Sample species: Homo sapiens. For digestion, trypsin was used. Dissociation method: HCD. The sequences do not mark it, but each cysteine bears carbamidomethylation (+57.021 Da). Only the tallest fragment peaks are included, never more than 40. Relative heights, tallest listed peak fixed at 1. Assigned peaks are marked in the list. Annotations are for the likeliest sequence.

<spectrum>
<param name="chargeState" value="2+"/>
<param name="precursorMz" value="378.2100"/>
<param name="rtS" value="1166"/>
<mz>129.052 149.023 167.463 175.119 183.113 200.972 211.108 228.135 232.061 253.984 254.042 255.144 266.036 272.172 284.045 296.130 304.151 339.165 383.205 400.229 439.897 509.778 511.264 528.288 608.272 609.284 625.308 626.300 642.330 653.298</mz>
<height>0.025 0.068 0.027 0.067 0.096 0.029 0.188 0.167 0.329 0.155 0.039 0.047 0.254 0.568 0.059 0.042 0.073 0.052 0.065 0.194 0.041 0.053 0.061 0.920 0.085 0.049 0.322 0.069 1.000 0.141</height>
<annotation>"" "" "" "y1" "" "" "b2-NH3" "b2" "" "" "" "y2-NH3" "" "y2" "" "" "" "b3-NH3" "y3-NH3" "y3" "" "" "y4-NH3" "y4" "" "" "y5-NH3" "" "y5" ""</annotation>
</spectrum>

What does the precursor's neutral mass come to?
754.405 Da, obtained as 2 × (m/z − 1.00728).

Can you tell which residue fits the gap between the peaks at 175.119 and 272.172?
Measured gap 97.053 versus residue mass 97.053: a match to proline (P).

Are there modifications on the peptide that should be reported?
Modifications to report: none.

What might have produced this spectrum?
* LNQQPR	near certain

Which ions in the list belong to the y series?
y1, y2, y3, y4 and y5.

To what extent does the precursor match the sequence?
With a calculated m/z of 378.2116, the error comes to -4.1 ppm.